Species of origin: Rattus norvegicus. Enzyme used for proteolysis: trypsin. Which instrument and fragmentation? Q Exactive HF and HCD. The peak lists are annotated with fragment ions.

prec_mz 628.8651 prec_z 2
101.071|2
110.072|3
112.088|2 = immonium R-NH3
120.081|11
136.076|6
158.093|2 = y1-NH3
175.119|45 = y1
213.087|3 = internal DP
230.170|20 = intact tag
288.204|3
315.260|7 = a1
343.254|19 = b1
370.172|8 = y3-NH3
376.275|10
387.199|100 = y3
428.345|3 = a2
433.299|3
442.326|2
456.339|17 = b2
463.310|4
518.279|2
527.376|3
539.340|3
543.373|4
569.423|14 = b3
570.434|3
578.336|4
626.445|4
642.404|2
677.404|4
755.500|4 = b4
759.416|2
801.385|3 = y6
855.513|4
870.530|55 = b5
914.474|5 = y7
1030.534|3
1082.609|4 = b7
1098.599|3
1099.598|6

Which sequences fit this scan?
1. (tmt)-LILWDPDR (secure)

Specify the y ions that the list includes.
y1, y3, y6 and y7.

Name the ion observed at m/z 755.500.
The ion b4 gives the peak at m/z 755.500; it corresponds to the first 4 residues (LILW), charge 1+.

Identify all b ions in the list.
b1, b2, b3, b4, b5 and b7.

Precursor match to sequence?
Referenced to the computed m/z of 628.8637, the error is +2.3 ppm.